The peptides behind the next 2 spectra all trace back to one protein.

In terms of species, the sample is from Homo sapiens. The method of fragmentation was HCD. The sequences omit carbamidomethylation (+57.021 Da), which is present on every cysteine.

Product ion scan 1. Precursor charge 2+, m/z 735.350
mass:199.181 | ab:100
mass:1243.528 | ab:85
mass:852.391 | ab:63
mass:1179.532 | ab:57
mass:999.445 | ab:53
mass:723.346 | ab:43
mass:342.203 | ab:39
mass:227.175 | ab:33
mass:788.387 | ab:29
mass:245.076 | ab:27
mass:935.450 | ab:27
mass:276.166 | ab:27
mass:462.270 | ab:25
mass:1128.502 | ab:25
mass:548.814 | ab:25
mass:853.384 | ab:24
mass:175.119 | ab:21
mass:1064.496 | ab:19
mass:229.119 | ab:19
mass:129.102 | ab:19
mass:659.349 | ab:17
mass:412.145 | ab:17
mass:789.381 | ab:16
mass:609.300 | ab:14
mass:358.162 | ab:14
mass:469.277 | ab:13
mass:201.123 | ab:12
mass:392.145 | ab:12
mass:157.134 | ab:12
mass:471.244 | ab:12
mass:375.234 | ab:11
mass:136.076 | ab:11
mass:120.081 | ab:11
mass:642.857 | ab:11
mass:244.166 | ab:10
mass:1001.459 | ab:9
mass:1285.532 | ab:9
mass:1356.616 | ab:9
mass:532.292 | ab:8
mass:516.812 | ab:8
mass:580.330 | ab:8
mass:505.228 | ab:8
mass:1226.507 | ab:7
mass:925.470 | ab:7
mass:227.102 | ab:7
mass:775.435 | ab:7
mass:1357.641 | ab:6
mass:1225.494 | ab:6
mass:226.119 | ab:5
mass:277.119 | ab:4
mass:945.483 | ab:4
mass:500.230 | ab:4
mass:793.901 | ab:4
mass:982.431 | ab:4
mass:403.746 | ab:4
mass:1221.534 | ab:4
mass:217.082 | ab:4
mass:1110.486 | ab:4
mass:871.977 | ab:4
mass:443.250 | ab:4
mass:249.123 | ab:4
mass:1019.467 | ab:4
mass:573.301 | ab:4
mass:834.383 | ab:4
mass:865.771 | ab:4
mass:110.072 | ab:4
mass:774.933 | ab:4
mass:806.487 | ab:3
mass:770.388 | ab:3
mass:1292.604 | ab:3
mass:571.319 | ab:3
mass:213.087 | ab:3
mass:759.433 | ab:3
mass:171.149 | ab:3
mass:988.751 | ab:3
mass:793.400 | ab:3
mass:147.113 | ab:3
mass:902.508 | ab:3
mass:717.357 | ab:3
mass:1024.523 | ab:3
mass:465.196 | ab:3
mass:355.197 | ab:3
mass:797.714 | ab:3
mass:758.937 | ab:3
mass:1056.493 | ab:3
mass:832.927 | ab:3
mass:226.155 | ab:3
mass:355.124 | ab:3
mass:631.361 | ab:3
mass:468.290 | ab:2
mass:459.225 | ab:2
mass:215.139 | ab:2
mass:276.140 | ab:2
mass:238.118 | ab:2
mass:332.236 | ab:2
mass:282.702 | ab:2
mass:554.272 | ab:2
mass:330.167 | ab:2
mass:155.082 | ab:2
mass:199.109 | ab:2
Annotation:
  175.119 y1
  276.166 y2
  375.234 y3
  462.270 y4
  609.300 y5
  723.346 y6
  852.391 y7
  999.445 y8
  500.230 y8²⁺
  1128.502 y9
  1243.528 y10
  1356.616 y11
  227.175 b2
  342.203 b3
  471.244 b4
  659.349 y6-CH4SO
  788.387 y7-CH4SO
  834.383 y7-H2O
  982.431 y8-NH3
  1064.496 y9-CH4SO
  1110.486 y9-H2O
  1179.532 y10-CH4SO
  1226.507 y10-NH3
  199.181 a2
  443.250 a4
  201.123 internal VT
  217.082 internal DE-CO
  229.119 internal LD
  245.076 internal DE
  249.123 internal EF-CO
  277.119 internal EF
  358.162 internal LDE
  392.145 internal DEF
  505.228 internal LDEF
  120.081 imm(F)
Best hit: LLDEFENM[Oxidation]SVTR, probability 99%

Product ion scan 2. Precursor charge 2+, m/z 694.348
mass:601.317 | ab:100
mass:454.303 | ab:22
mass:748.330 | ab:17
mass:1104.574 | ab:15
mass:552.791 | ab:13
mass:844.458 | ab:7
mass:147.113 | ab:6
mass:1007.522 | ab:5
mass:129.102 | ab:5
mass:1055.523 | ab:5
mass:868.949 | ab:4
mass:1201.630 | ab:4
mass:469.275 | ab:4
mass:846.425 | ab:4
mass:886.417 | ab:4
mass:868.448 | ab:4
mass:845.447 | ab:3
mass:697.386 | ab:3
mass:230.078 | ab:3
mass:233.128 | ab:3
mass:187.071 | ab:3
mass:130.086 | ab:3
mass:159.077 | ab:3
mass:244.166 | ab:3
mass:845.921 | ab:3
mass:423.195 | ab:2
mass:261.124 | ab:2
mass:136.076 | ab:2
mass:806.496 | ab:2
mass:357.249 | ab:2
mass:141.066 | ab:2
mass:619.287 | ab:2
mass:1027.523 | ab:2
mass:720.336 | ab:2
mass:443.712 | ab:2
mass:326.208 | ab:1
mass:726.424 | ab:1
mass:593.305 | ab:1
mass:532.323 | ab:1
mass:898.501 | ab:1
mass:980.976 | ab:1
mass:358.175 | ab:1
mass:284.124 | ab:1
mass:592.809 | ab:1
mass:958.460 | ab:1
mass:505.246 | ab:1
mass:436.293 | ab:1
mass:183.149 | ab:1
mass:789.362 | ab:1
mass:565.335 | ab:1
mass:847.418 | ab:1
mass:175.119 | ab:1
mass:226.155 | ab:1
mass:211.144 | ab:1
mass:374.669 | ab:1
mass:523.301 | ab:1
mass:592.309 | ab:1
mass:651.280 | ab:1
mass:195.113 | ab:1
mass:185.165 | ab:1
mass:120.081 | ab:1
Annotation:
  147.113 y1
  357.249 y3
  454.303 y4
  697.386 y6
  844.458 y7
  1007.522 y8
  1104.574 y9
  552.791 y9²⁺
  1201.630 y10
  601.317 y10²⁺
  187.071 b2
  284.124 b3
  129.102 y1-H2O
  130.086 y1-NH3
  436.293 y4-H2O
  565.335 y5-H2O
  592.309 y10-H2O²⁺
  592.809 y10-NH3²⁺
  159.077 a2
  183.149 internal PL-CO
  195.113 internal PP
  211.144 internal PL
  233.128 internal PY-CO
  261.124 internal PY
  358.175 internal PPY
  505.246 internal PPYF
  619.287 internal PPYFN
  651.280 internal PYFNE
  748.330 internal PPYFNE
  120.081 imm(F)
  136.076 imm(Y)
Best hit: GEPPYFNEPPLK, probability 98%

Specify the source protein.
Serine/threonine-protein kinase PAK 4 (PAK4, O96013).

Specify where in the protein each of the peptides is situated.
LLDEFENMSVTR (85-96), GEPPYFNEPPLK (511-522).

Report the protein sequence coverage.
Covered residues: 24/591 (4%).